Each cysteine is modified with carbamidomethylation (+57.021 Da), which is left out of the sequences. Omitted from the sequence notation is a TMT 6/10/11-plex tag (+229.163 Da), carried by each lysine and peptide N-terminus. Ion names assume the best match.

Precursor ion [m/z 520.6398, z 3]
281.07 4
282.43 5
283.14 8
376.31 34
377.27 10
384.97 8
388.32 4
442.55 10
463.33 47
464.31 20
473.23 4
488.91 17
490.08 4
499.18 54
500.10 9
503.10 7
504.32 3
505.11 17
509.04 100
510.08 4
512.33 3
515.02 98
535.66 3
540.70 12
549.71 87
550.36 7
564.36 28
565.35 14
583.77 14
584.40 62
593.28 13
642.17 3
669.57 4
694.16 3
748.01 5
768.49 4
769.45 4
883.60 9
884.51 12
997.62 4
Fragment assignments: y(1) +K 376.31, y(2) +S 463.33, y(3) +T 564.36, b(6) 768.49, b(6)^2 384.97, b(7) +D 883.60, b(7)^2 442.55, b(9)^2 +LT 549.71, b(10)^2 +S 593.28, b(10)-H2O^2 583.77, b(8)^2 or b(3) 499.18, precursor-H2O^3 515.02, y(1) iso1 377.27, y(2) iso1 464.31
Plausible peptides:
- PGDLGVDLTSK | 0.90
PTMs: only the fixed ones; Chemical formula: C63[13C]8H120N14[15N]2O22; Error: +0.2 ppm; Order taken from the database: P1-V6

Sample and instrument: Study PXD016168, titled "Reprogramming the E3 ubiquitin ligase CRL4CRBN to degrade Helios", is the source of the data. Source species: Homo sapiens. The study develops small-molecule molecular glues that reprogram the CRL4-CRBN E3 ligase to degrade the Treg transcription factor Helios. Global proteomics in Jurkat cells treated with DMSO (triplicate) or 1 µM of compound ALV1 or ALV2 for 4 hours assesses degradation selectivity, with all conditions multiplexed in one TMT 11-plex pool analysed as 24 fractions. Sample conditions: run type: fraction series; strain: Jurkat; material: cells; health: T-cell acute lymphoblastic leukemia cell line; time: 4 hours; tmt channels: vehicle (DMSO) x3, ALV1 1 µM, ALV2 1 µM; fraction: 22. The digestion used trypsin. The instrument in this experiment was Orbitrap Fusion Lumos; ions were fragmented by CID. Low-resolution MS/MS; allow 0.5 m/z on fragment masses.